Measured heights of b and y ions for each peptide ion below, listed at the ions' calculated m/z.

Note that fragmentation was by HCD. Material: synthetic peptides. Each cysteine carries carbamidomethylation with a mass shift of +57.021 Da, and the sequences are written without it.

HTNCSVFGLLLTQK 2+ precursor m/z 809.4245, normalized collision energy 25
147.113 ... 16% (y1), 239.114 ... 100% (b2),
275.171 ... 29% (y2), 353.157 ... 11% (b3),
376.219 ... 68% (y3), 452.193 ... 7% (b8^2),
489.303 ... 32% (y4), 508.735 ... 19% (b9^2),
513.187 ... 13% (b4), 565.277 ... 26% (b10^2),
600.219 ... 8% (b5), 602.387 ... 28% (y5),
621.819 ... 10% (b11^2), 633.350 ... 3% (y11^2),
672.342 ... 15% (b12^2), 699.288 ... 27% (b6),
715.471 ... 4% (y6), 736.372 ... 5% (b13^2),
740.895 ... 20% (y13^2), 772.493 ... 32% (y7),
846.356 ... 20% (b7), 903.378 ... 13% (b8),
919.561 ... 47% (y8), 1016.462 ... 40% (b9),
1018.630 ... 12% (y9), 1105.662 ... 17% (y10),
1129.546 ... 48% (b10), 1242.630 ... 54% (b11),
1265.692 ... 29% (y11), 1343.678 ... 19% (b12),
1379.735 ... 94% (y12), 1471.736 ... 13% (b13),
1480.783 ... 33% (y13)

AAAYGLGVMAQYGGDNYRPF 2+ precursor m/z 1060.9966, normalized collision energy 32
143.081 ... 21% (b2), 214.119 ... 40% (b3),
263.139 ... 23% (y2), 377.182 ... 6% (b4),
419.240 ... 18% (y3), 434.203 ... 25% (b5),
547.287 ... 11% (b6), 582.303 ... 13% (y4),
604.309 ... 23% (b7), 696.346 ... 70% (y5),
703.377 ... 17% (b8), 811.373 ... 9% (y6),
834.418 ... 4% (b9), 868.395 ... 16% (y7),
905.455 ... 3% (b10), 925.416 ... 64% (y8),
1088.480 ... 60% (y9), 1216.538 ... 42% (y10),
1287.575 ... 75% (y11), 1418.616 ... 100% (y12),
1517.684 ... 22% (y13), 1574.706 ... 79% (y14),
1687.790 ... 9% (y15), 1744.811 ... 20% (y16)

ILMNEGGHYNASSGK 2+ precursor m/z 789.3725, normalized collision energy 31
147.113 ... 9% (y1), 204.134 ... 19% (y2),
227.175 ... 70% (b2), 291.166 ... 21% (y3),
358.216 ... 2% (b3), 378.198 ... 23% (y4),
432.204 ... 2% (y8^2), 449.235 ... 13% (y5),
472.259 ... 2% (b4), 489.225 ... 9% (y10^2),
553.747 ... 11% (y11^2), 563.278 ... 26% (y6),
601.301 ... 4% (b5), 610.768 ... 45% (y12^2),
676.288 ... 100% (y13^2), 726.342 ... 36% (y7),
732.830 ... 45% (y14^2), 852.403 ... 11% (b8),
863.401 ... 19% (y8), 920.422 ... 21% (y9),
977.444 ... 70% (y10), 1015.467 ... 6% (b9),
1106.486 ... 32% (y11), 1129.510 ... 9% (b10),
1200.547 ... 9% (b11), 1220.529 ... 49% (y12),
1287.579 ... 2% (b12), 1351.570 ... 47% (y13)

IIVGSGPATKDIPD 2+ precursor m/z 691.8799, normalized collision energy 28
227.175 ... 27% (b2), 231.098 ... 100% (y2),
326.244 ... 4% (b3), 383.265 ... 2% (b4),
470.297 ... 1% (b5), 520.293 ... 4% (b11^2),
527.319 ... 2% (b6), 578.796 ... 5% (y12^2),
587.304 ... 1% (y5), 688.351 ... 1% (y6),
856.441 ... 5% (y8), 913.463 ... 4% (y9),
1000.495 ... 2% (y10), 1039.578 ... 8% (b11),
1057.516 ... 9% (y11), 1152.662 ... 34% (b12),
1156.584 ... 9% (y12)